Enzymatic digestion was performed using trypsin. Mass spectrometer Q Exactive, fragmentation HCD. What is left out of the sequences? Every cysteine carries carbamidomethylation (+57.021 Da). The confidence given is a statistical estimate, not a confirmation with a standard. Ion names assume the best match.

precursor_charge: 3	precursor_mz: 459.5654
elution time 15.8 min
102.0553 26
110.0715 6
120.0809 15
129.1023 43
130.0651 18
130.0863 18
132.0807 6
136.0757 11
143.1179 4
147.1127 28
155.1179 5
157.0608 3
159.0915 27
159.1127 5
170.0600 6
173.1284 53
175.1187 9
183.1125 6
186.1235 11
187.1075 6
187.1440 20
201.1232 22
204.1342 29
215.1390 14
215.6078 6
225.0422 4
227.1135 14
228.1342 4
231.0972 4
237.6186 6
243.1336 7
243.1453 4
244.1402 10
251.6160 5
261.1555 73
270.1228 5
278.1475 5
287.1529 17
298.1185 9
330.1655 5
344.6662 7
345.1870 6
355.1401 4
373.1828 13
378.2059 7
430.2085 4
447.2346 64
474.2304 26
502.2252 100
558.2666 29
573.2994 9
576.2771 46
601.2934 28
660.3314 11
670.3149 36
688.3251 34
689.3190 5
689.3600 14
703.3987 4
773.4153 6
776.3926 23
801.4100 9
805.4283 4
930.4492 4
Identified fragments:
- 102.0553: Imm-E
- 129.1023: y(1)-H2O
- 130.0863: y(1)-NH3
- 147.1127: y(1)
- 159.0915: Imm-W
- 173.1284: internal SL-CO
- 183.1125: internal SL-H2O
- 186.1235: y(2)-H2O
- 187.1075: y(2)-NH3
- 201.1232: internal SL
- 204.1342: y(2)
- 215.1390: internal LE-CO
- 215.6078: y(4)-NH3++
- 227.1135: b(2)-NH3
- 243.1336: internal LE
- 243.1453: y(3)-H2O
- 244.1402: b(2)
- 251.6160: b(4)++
- 261.1555: y(3)
- 330.1655: internal SLE
- 344.6662: b(6)++
- 345.1870: y(6)++
- 373.1828: b(3)
- 430.2085: y(4)-NH3
- 447.2346: y(4)
- 474.2304: a(4)
- 502.2252: b(4)
- 558.2666: y(5)-H2O
- 573.2994: a(5)
- 576.2771: y(5)
- 601.2934: b(5)
- 660.3314: a(6)
- 670.3149: b(6)-H2O
- 688.3251: b(6)
- 689.3600: y(6)
- 773.4153: a(7)
- 776.3926: y(7)
- 801.4100: b(7)
- 930.4492: b(8)
Sequences that fit:
1. SREEVSLEWGGK | near certain, 99%
Modified residues: none | Precursor mass error: +0.9 ppm | Matched intensity: 82% | Backbone bonds with an ion: 10 of 11 | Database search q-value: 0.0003 | Observed mass: 1375.674 Da | Residues whose order the peaks leave open: S1-R2